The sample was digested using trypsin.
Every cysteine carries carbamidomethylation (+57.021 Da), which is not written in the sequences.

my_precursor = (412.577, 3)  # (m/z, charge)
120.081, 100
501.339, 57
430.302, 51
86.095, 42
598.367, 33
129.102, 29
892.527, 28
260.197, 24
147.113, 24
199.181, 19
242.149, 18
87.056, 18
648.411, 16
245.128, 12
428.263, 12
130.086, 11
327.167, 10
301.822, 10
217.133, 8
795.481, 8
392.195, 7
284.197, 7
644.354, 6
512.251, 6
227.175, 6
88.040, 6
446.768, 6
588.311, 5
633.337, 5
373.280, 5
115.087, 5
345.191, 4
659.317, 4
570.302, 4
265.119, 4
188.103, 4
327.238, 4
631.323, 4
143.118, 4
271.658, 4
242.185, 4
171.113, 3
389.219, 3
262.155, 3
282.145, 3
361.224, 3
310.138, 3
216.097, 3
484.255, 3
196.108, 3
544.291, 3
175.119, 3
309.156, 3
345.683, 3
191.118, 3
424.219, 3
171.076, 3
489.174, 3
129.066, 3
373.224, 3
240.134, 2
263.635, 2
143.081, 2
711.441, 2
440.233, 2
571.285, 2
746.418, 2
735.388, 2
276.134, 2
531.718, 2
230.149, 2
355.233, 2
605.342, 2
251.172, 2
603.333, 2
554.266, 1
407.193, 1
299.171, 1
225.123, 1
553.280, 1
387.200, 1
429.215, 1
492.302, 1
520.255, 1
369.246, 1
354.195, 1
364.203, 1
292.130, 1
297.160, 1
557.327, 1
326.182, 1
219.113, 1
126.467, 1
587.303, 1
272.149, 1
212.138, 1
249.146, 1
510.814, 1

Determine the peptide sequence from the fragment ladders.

The precursor at m/z 412.577 with charge 3+ has a neutral mass of 1234.709 Da.

y-ion ladder, read starting at the C-terminus, from H2O plus a proton (19.018):
y1 147.113: +128.095 = K
y2 260.197: +113.084 = L/I
y3 373.280: +113.083 = L/I
y4 430.302: +57.022 = G
y5 501.339: +71.037 = A
y6 648.411: +147.072 = F
y7 795.481: +147.070 = F
y8 892.527: +97.046 = P
How far from the last y ion to MH+? 343.19 = an open gap

b ions: N-terminus first, starting mass one proton (1.007):
b2 216.097: +215.090 = maybe N + T, or Q + S; order not shown
b 588.311: +372.214 = an open gap
b 735.388: +147.077 = F

Across the two ladders, b 216.097 to the complement of y 892.527: 128.10 = K

So far the sequence reads <215.090>KPFFAGLLK, with masses in place of the unread parts. L is written for L/I.

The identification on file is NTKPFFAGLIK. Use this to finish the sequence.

- NT: calculated 215.091, observed 215.090
The peptide's calculated mass is 1234.707 Da.

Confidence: 0.99
Matched peaks: y(1) 147.113, y(2) 260.197, y(3) 373.280, y(4) 430.302, y(5) 501.339, y(5)^2 251.172, y(6) 648.411, y(7) 795.481, y(8) 892.527, y(8)^2 446.768, y(9)^2 510.814, b(2) 216.097, b(5) 588.311, b(6) 735.388, y(1)-18 129.102, y(1)-17 130.086, y(2)-18 242.185, b(3)-18 326.182, b(3)-17 327.167, b(4)-17 424.219, b(5)-18 570.302, b(5)-17 571.285, a(1) 87.056, a(2) 188.103, int AG 129.066, int GL-28 143.118, int GL 171.113, int FA-28 191.118, int LI-28 199.181, int TK-18 212.138, int PF-28 217.133, int FA 219.113, int LI 227.175, int TK 230.149, int AGL 242.149, int PF 245.128, int FAG 276.134, int GLI 284.197, int AGLI 355.233, int KPF 373.224, int FAGL 389.219, int PFF 392.195, int PFFAG 520.255, int PFFAGL 633.337, immonium L/I 86.095, immonium F 120.081